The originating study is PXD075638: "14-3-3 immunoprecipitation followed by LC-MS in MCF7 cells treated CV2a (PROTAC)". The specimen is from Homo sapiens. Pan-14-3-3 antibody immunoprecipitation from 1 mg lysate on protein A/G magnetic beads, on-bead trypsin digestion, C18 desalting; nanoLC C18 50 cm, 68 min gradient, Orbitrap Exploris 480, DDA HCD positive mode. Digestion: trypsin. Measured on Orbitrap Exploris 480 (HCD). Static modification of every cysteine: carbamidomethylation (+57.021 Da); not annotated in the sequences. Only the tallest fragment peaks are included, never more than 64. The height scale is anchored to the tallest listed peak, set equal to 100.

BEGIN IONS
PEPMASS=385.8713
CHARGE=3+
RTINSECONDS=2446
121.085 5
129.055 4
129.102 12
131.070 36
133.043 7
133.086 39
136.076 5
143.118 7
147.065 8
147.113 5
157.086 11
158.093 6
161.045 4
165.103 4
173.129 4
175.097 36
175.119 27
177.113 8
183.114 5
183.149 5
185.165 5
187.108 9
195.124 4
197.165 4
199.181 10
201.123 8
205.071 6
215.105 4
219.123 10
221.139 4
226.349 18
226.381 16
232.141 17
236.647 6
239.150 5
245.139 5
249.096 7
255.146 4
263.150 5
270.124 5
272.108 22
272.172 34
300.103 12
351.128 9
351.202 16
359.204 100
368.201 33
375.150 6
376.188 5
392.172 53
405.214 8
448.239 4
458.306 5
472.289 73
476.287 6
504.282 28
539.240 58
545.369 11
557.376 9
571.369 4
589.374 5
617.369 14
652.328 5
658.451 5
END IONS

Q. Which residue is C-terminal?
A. Arginine, symbol R.

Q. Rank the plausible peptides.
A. KFEVLFCGR, secure

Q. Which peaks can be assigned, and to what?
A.
133.043	imm(C(cam))
158.093	y1-NH3
175.119	y1
232.141	y2
270.124	y4++
375.150	y3-NH3
376.188	int. FEV
392.172	y3
405.214	b3
476.287	a4
504.282	b4
539.240	y4
589.374	a5
617.369	b5
652.328	y5

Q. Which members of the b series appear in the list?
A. b3, b4 and b5.

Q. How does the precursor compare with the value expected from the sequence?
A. Expected m/z 385.8708; deviation +1.2 ppm.

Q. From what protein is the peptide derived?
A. TBC1 domain family member 1 (TBC1D1, Q86TI0), residues 172 to 180.

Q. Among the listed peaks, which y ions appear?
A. y1, y2, y3, y4 and y5.